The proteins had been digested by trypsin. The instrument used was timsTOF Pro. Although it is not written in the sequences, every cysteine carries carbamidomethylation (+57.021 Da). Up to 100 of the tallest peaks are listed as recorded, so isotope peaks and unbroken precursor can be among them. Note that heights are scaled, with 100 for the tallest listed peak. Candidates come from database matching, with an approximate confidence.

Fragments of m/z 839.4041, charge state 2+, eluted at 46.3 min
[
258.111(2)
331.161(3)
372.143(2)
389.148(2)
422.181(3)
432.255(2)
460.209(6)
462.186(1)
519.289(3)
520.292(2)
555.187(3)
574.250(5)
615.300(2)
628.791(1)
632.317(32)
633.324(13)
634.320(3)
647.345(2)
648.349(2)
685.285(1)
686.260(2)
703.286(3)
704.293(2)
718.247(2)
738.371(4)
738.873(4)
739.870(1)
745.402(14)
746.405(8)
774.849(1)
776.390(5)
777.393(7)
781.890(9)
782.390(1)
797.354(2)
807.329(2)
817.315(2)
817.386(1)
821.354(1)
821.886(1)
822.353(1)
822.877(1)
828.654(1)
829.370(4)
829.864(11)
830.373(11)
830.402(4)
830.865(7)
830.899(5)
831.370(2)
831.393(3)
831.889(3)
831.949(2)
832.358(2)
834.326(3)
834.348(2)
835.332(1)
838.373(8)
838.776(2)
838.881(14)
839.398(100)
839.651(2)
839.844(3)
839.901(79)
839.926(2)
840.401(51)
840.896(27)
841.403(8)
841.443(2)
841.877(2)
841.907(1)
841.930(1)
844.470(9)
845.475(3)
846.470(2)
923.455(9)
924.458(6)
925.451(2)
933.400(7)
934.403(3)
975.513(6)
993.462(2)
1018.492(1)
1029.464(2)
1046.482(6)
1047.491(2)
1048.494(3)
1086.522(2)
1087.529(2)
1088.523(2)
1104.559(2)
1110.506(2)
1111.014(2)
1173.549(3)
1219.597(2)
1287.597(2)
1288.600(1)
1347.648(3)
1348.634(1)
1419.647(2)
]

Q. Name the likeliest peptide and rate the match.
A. DSKENEMVLPICSR
Chance of being right: 0.99

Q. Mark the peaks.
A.
422.181 y3
632.317 y5
745.402 y6
844.470 y7
975.513 y8
1104.559 y9
1347.648 y11
738.371 y12(2+)
781.890 y13(2+)
331.161 b3
460.209 b4
574.250 b5
703.286 b6
834.326 b7
933.400 b8
1046.482 b9
615.300 y5-NH3
685.285 b6-H2O
686.260 b6-NH3
1029.464 b9-NH3
1018.492 a9
830.402 p-H2O(2+)
839.398 p(2+)
633.324 y5 M+1
704.293 b6 M+1
738.873 y12(2+) M+1
746.405 y6 M+1
782.390 y13(2+) M+1
830.899 p-H2O(2+) M+1
835.332 b7 M+1
839.901 p(2+) M+1
840.401 p(2+) M+2
840.896 p(2+) M+3
845.475 y7 M+1
934.403 b8 M+1
1047.491 b9 M+1

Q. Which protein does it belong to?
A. valine--tRNA ligase (JYZ213_LOCUS26192, A0A814VJG5, Adineta steineri), residues 700 to 713; the same sequence is also encoded elsewhere (other genes: 4).

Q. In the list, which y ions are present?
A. y3, y5, y6, y7, y8, y9, y11, y12 and y13.